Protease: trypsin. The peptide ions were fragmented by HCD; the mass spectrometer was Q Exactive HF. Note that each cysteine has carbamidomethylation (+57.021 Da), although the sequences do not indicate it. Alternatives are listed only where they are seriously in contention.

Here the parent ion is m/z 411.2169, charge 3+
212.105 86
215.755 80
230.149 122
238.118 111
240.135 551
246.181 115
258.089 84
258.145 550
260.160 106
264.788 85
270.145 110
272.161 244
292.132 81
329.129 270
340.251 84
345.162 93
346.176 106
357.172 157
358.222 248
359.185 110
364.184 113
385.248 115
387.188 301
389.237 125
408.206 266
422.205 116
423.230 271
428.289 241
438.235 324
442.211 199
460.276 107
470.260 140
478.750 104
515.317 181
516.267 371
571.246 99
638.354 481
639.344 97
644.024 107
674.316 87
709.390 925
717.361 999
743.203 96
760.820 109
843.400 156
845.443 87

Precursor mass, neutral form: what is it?
1230.629 Da, found by subtracting 1.00728 from the m/z and multiplying the difference by 3.

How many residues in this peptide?
The peptide has 10 residues.

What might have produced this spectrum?
K(lac)GEKPCALEK
P(correct): 0.90

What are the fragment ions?
y(6) at 717.361 | b(2)-H2O at 240.135 | b(2) at 258.145 | y(9) 2+ at 516.267 | b(3) at 387.188 | y(7) 2+ at 423.230 | int PCA at 329.129 | int PCAL at 442.211 | b(7) at 843.400 | y(3) at 389.237 | a(2) at 230.149 | b(7) 2+ at 422.205 | y(6) 2+ at 359.185 | y(4) at 460.276 | b(8) 2+ at 478.750 | int CAL at 345.162 | y(7) at 845.443 | int PC at 258.089

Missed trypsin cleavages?
No missed sites.